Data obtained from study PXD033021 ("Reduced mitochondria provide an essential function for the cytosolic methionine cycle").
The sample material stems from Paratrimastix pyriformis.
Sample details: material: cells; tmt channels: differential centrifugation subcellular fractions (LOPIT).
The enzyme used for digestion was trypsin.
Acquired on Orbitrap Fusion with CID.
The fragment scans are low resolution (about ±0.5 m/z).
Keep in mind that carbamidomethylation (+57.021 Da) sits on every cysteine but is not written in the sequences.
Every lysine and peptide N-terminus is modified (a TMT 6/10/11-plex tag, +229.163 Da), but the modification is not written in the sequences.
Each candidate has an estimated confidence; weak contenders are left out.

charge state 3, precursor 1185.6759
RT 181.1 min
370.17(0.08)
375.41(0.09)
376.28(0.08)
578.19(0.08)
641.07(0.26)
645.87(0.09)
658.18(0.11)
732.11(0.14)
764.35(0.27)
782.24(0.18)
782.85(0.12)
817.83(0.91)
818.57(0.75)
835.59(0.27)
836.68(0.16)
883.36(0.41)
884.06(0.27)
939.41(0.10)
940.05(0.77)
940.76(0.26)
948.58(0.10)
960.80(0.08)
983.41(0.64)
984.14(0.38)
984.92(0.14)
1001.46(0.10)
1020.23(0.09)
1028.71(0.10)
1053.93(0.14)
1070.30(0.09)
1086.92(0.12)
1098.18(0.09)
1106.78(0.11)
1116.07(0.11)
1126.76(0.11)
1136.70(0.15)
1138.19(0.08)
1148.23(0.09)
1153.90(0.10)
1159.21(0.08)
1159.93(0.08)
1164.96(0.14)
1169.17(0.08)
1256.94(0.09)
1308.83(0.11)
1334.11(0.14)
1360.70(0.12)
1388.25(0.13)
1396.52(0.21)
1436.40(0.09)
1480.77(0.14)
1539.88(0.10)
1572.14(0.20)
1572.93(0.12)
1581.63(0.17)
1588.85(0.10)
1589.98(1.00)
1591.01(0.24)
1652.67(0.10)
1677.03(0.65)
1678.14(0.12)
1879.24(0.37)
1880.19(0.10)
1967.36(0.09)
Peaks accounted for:
578.19 → y3
764.35 → y5
817.83 → b16-H2O²⁺
835.59 → y6
836.68 → y6+i
883.36 → b17²⁺
940.05 → b18²⁺
948.58 → y7
983.41 → b19²⁺
1308.83 → b12
1360.70 → b26²⁺
1396.52 → b27²⁺
1480.77 → b14
1539.88 → b30²⁺
1581.63 → b31-H2O²⁺ or b15
1589.98 → y13
1591.01 → y13+i
1677.03 → y14
1678.14 → y14+i
1879.24 → b18
1880.19 → b18+i
Ranking:
1. AGSPVPVLTGSLTATALLSPSAEWAIASVTTK	90%
Modified residues: only the fixed ones
Theoretical neutral mass: 3554.0013 Da
Error: +1.3 ppm
Matched intensity: 53%
Bond coverage: 10 of 31
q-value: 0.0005
Taxon: Paratrimastix pyriformis
Measured neutral mass: 3554.006 Da
Stretches of unproven order: A1-L12, T13-A14, T15-L17, P20-A25, S28-V29, T31-K32